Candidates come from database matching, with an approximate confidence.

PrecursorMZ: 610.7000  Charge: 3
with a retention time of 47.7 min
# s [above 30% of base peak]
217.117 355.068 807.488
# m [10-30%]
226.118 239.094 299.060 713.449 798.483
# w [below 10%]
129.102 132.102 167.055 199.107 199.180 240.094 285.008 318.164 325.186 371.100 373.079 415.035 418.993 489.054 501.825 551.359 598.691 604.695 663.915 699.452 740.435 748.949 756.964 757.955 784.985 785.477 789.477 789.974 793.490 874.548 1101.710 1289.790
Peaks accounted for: 199.107 y2-H2O | 199.180 a2 | 217.117 y2 | 226.118 internal PQ | 318.164 y3 | 325.186 internal VPQ | 501.825 b8++ | 551.359 b9++ | 604.695 precursor-H2O+++ | 663.915 b11++ | 713.449 b12++ | 756.964 b13++ | 798.483 b14-H2O++ | 807.488 b14++ | 874.548 b7 | 1101.710 b9
Candidates, best first: {"LLVRYTKKVPQVSTPT": "high"}
Modifications: none; Chemical formula: C84H144N22O23; Calculated monoisotopic mass: 1829.0775 Da; Mass error: +0.4 ppm; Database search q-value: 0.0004; Taxon: Homo sapiens; Precursor neutral mass: 1829.078 Da; Residues whose order the peaks leave open: L1-K7, P10-Q11, P15-T16

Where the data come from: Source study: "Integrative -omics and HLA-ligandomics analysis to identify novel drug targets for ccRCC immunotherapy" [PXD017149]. In terms of species, the sample is from Homo sapiens. HLA class I (W6/32) and class II (Tü39, L243) peptide complexes immunoaffinity purified from tissue; peptides analysed by reversed-phase nanoLC-MS/MS on LTQ Orbitrap, five technical replicates per sample; Proteome Discoverer search, unspecific cleavage, 5% FDR. Experimental condition: material: tumor tissue; clinical group: clear cell renal cell carcinoma; extract: HLA class II peptides (Tü39 and L243 immunoprecipitation). Keep in mind that nobody digested this sample with a protease before measuring it. Instrument used: LTQ Orbitrap. Fragmentation used: HCD.